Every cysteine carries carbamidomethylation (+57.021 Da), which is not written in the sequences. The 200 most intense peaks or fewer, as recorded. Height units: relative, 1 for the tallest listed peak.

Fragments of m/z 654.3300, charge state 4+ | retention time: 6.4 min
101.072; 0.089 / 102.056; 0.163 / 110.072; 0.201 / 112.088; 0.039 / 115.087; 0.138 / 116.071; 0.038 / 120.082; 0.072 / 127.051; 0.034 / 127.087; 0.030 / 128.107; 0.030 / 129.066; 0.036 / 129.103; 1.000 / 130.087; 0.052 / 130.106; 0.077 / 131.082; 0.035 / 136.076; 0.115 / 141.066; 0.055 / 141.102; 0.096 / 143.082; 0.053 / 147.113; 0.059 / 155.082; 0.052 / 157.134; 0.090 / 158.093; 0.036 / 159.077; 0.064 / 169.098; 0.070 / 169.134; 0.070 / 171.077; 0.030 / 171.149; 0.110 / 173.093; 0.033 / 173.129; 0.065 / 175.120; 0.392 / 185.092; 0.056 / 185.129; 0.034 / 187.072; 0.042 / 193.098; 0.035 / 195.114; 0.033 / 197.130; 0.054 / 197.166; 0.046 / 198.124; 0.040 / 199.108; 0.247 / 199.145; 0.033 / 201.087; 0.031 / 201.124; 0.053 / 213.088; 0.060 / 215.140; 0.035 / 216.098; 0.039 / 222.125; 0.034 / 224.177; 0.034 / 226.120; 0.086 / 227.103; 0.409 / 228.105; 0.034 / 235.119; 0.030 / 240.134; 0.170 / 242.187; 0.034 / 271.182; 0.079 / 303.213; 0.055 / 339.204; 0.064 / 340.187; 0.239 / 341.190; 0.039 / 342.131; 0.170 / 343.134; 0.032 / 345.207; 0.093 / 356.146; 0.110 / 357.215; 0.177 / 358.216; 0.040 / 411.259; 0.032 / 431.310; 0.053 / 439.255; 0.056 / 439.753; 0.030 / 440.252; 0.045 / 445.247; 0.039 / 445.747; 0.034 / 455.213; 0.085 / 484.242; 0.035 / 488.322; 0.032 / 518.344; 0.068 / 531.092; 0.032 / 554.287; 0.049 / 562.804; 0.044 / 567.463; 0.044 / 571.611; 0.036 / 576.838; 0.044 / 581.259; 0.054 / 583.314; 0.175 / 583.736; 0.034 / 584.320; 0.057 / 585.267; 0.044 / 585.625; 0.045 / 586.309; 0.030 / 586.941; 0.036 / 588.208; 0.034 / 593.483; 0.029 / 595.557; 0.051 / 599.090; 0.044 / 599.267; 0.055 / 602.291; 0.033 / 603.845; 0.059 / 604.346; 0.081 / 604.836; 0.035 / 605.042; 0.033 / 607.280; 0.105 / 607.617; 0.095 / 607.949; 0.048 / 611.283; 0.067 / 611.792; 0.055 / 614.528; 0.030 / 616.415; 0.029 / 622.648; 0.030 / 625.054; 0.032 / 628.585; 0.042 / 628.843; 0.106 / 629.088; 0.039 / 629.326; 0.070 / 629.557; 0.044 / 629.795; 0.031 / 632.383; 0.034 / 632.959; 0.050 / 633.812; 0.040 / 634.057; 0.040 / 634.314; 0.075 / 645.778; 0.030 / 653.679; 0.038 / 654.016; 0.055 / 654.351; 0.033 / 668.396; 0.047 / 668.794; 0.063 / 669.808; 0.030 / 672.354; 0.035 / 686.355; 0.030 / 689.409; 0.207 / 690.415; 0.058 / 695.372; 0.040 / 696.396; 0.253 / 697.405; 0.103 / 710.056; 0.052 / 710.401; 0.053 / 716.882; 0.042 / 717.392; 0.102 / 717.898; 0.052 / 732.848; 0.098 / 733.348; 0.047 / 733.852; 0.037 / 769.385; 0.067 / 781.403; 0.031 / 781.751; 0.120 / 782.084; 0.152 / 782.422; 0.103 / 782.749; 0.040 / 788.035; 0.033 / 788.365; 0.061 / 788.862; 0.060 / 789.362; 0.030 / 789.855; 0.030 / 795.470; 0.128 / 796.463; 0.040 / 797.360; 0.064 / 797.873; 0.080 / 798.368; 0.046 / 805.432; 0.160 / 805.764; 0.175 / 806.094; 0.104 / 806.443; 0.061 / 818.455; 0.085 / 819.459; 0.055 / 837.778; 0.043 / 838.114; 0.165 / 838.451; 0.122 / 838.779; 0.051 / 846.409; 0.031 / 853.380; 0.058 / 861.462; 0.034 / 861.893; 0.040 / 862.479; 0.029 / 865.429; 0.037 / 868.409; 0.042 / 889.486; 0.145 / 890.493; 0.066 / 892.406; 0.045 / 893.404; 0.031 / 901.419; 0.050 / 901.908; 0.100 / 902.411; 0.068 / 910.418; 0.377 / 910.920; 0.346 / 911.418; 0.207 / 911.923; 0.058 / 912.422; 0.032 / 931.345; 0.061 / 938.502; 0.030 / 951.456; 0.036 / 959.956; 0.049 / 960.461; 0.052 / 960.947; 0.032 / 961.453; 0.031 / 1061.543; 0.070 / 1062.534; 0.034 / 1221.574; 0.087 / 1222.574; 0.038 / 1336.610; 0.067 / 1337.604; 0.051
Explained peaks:
  102.056 immonium E
  112.088 immonium R-NH3
  158.093 y1-NH3
  175.120 y1
  224.177 b2-H2O
  242.187 b2
  303.213 y2
  339.204 b3-H2O
  340.187 b3-NH3
  341.190 b3-NH3 13C
  342.131 int(DPE)
  343.134 int(DPE) 13C
  345.207 y6++
  356.146 int(PEE)
  357.215 b3
  358.216 b3 13C
  431.310 y3
  439.255 int(PEIV)
  445.247 y8++
  445.747 y8++ 13C
  455.213 int(LDPE)
  484.242 int(PEEK)
  518.344 y4
  583.314 b5
  584.320 b5 13C
  599.267 int(PEEKD)
  602.291 y11-H2O++
  607.280 y16+++
  607.617 y16+++ 13C
  607.949 y16+++ 13C2
  611.283 y11++
  632.383 y5
  668.396 a6
  668.794 y12++
  689.409 y6
  690.415 y6 13C
  696.396 b6
  697.405 b6 13C
  732.848 y13++
  733.348 y13++ 13C
  733.852 y13++ 13C2
  788.365 y14-H2O++
  788.862 y14-H2O++ 13C
  789.362 y14-H2O++ 13C2
  795.470 b7
  797.360 y14++
  818.455 y7
  819.459 y7 13C
  853.380 y15-NH3++
  861.893 y15++
  889.486 y8
  890.493 y8 13C
  901.419 y16-H2O++
  901.908 y16-NH3++
  902.411 y16-NH3++ 13C
  910.418 y16++
  910.920 y16++ 13C
  911.418 y16++ 13C2
  911.923 y16++ 13C3
  951.456 y17-NH3++
  959.956 y17++
  960.461 y17++ 13C
  1061.543 y10
  1221.574 y11
  1222.574 y11 13C
  1336.610 y12
  1337.604 y12 13C
Likeliest peptide: KLDPEIVPEEKDCGDAEGNSKKR
Reliability: 0.90
Modified residues: only the fixed ones; Mass error: +7.8 ppm; Explained intensity: 41%; Source protein: mRNA cap guanine-N(7) methyltransferase (RNMT, O43148); Protein positions: 83-105

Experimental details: The sample was obtained from Homo sapiens. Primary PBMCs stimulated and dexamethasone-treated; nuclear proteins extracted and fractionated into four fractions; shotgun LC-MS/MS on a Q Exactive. Recorded for this sample: material: peripheral blood mononuclear cells; treatment: inflammatory stimulation plus dexamethasone; extract: nuclear proteins; method: Q Exactive LC-MS/MS. Digestion was done with trypsin. Fragmentation: HCD.